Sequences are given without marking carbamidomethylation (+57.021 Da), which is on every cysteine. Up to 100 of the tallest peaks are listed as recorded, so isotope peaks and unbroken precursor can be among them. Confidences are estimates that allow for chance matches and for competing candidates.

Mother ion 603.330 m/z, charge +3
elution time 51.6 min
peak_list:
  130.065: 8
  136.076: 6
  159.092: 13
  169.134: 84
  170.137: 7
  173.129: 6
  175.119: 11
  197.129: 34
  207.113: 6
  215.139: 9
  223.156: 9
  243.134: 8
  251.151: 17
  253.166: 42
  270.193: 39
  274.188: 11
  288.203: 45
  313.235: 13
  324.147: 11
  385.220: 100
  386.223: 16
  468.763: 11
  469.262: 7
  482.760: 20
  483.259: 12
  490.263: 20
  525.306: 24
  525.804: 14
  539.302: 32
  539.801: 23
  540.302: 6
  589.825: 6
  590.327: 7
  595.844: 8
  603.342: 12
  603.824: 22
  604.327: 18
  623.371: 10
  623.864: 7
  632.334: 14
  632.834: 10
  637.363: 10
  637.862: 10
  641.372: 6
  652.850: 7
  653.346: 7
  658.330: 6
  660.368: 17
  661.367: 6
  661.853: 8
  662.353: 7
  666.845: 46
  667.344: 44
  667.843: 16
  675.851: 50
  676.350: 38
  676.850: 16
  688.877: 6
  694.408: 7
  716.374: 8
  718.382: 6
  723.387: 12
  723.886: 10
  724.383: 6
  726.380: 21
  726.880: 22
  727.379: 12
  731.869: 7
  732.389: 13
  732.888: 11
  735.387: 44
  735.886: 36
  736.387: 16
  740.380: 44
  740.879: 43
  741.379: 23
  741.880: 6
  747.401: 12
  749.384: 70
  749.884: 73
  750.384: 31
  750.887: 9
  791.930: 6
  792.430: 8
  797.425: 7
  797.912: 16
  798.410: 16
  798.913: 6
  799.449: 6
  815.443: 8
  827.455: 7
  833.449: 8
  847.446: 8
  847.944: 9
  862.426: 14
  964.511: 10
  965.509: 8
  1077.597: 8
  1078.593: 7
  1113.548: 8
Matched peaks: 175.119 (y1 +R), 274.188 (y2 +V), 490.263 (y4 +SE), 660.368 (y6 +GI), 747.401 (y7 +S), 862.426 (y8 +D), 833.449 (b7), 385.220 (y3-18), 716.374 (b6-18), 815.443 (b7-18), 386.223 (y3-18 13C), 661.367 (y6 13C)
Rank 1: Q(deam)SLFRTVLDSGISEVR, 0.90
Modified residues: deamidation on Q1
Calculated monoisotopic mass: 1806.9476 Da
Matched intensity: 13%
Backbone bonds with an ion: 7 of 15
Taxon: Homo sapiens

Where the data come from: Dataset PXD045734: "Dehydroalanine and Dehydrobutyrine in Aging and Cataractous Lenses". The sample comes from Homo sapiens. Conditions of this sample: material: lens fiber cells; extract: urea-insoluble fraction; lens region: inner nucleus. Cleavage enzyme: trypsin. How were the spectra acquired? On Q Exactive, using HCD.